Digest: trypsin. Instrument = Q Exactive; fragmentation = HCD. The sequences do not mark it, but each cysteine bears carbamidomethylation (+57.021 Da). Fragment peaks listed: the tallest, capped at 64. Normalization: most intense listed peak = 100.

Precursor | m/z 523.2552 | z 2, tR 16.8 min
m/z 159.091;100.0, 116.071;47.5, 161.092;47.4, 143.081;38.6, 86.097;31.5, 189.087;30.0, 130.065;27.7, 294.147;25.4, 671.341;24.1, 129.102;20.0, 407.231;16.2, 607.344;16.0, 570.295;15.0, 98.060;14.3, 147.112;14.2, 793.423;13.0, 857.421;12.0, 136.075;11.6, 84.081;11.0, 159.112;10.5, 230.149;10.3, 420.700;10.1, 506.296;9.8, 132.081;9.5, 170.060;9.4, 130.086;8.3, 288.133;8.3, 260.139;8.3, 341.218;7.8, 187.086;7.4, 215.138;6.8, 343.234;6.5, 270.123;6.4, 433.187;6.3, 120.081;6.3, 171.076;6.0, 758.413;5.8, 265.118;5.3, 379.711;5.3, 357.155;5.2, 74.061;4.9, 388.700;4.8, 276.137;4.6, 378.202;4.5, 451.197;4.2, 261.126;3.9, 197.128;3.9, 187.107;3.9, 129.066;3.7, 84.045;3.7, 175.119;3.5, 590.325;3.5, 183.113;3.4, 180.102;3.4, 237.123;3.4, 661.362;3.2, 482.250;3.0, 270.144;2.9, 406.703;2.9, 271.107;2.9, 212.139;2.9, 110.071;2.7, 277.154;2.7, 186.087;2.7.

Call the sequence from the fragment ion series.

The neutral mass is 1044.496 Da for the 2+ precursor at m/z 523.2552.

y-ion series, C-terminus onward, starting at 19.018 (water plus a proton):
y1 147.112: +128.094 = K
y2 294.147: +147.035 = M(+15.99)
y3 407.231: +113.084 = L/I
y4 570.295: +163.064 = Y
y5 671.341: +101.046 = T
y6 857.421: +186.080 = W
Mass difference, last y ion to MH+: 188.08 = tentatively S + T, order unknown

Combined: <gap 188.08>WTYLM[+15.9949]K. These steps give only the mass of each gap. Each L may be isoleucine.

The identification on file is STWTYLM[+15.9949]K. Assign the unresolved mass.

- ST: calculated 188.080, observed 188.08
Its calculated mass is 1044.495 Da, and the precursor gives 1044.496.

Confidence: 99%
Matched peaks: y1 (147.112), y2 (294.147), y3 (407.231), y4 (570.295), y5 (671.341), y6 (857.421), b2 (189.087), y1-H2O (129.102), y1-NH3 (130.086), y2-CH4SO (230.149), y2-H2O (276.137), y3-CH4SO (343.234), y4-CH4SO (506.296), y5-CH4SO (607.344), y6-CH4SO (793.423), y6-NH3(2+) (420.700), b2-H2O (171.076), b3-H2O (357.155), a2 (161.092), int(TY-CO) (237.123), int(TW-CO) (260.139), int(LM[+15.9949]) (261.126), int(TY) (265.118), int(TW-H2O) (270.123), int(YL) (277.154), int(TW) (288.133), int(TYL) (378.202), int(WTY-H2O) (433.187), int(WTY) (451.197), immonium T (74.061), immonium K-NH3 (84.081), immonium L/I (86.097), immonium Y (136.075), immonium W (159.091)